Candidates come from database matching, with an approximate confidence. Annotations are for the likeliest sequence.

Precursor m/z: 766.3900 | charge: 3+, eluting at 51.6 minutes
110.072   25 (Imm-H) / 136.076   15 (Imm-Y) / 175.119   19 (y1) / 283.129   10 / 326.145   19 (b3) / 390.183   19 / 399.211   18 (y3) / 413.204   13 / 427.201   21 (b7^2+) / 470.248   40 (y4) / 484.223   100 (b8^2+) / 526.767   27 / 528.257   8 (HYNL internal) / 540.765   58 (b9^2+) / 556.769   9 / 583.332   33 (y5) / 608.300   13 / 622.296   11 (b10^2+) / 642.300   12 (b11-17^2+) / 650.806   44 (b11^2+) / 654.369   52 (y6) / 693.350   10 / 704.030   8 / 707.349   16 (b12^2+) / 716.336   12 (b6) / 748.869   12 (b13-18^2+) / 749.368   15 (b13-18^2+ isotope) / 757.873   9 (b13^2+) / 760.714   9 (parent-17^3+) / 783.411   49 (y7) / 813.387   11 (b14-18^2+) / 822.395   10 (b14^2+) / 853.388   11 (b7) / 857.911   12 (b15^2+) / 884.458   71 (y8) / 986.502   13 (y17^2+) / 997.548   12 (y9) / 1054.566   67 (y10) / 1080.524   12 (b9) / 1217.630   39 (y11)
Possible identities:
* STHYNLHNLYGLTEAIASHR	fairly confident, 90%
Modified residues: none | Formula: C101H153N31O31 | Calculated mass: 2296.1349 Da | Precursor error: +5.8 ppm | Explained intensity: 89% | Bond coverage: 14 of 19 | Source protein: Lysosomal alpha-glucosidase (GAA, P10253) | Residues: 566-585 | Organism: Homo sapiens | Residues the ladder does not order: S1-H3, Y4-L6, S18-H19

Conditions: The biological source of the sample is Homo sapiens. Precursor fragmentation: HCD.